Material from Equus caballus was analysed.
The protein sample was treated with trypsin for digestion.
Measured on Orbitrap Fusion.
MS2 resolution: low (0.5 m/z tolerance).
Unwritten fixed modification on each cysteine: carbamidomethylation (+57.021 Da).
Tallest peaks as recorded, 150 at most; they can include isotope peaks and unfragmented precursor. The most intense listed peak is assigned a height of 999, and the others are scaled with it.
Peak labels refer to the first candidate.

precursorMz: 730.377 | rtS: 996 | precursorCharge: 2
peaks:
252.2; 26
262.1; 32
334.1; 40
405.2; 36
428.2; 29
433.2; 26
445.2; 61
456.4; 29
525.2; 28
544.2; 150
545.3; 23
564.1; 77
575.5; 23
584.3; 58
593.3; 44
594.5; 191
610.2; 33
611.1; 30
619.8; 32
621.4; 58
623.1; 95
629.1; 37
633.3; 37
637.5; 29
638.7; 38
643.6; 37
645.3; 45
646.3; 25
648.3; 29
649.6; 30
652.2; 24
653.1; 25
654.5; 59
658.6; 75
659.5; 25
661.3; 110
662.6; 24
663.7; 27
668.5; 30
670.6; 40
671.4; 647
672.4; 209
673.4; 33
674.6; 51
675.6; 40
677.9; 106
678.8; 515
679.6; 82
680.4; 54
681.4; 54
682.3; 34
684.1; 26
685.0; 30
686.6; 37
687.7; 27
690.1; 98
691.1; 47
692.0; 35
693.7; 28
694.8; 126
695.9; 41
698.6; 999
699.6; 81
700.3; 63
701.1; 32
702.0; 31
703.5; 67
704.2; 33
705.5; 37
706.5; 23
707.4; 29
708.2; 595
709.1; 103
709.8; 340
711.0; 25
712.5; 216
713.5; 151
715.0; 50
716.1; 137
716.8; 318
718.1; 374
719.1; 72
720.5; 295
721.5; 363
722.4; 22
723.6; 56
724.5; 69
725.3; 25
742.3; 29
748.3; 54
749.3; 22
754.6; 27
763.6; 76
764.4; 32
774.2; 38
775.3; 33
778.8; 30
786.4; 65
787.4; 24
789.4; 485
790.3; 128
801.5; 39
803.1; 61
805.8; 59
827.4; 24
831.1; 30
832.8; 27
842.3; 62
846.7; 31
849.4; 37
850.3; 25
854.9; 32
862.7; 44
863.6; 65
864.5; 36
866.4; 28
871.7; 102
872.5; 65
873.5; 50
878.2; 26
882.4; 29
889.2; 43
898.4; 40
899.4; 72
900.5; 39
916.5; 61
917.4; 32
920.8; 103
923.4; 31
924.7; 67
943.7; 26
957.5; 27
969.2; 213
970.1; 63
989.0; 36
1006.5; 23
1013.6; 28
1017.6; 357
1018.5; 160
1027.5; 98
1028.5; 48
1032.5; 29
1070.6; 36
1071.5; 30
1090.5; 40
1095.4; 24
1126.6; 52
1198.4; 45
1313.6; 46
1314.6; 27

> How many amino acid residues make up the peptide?
13 residues.

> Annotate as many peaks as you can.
[(262.1, "y(2)+"), (671.4, "y(6)+"), (786.4, "y(7)+"), (899.4, "y(8)+"), (1027.5, "y(9)+"), (1126.6, "y(10)+"), (694.8, "y(12)++"), (334.1, "b(3)+"), (433.2, "b(4)+"), (789.4, "b(7)+"), (957.5, "b(9)+"), (1070.6, "b(10)+"), (1313.6, "b(12)+"), (544.2, "b(5)-NH3+"), (405.2, "a(4)+"), (721.5, "precursor-H2O++"), (545.3, "b(5)-NH3+ M+1"), (672.4, "y(6)+ M+1"), (787.4, "y(7)+ M+1"), (790.3, "b(7)+ M+1"), (900.5, "y(8)+ M+1"), (1028.5, "y(9)+ M+1"), (1071.5, "b(10)+ M+1"), (1314.6, "b(12)+ M+1")]

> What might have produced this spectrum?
{"AM[Oxidation]DVKLDPALQDK": 0.99}

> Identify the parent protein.
Golgi apparatus protein 1 (GLG1, F6Z3Z4), residues 626 to 638.

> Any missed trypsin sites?
1: after K5.

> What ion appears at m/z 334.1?
The ion observed at m/z 334.1 is b(3)+. It represents the first 3 residues (AMD), charge 1+.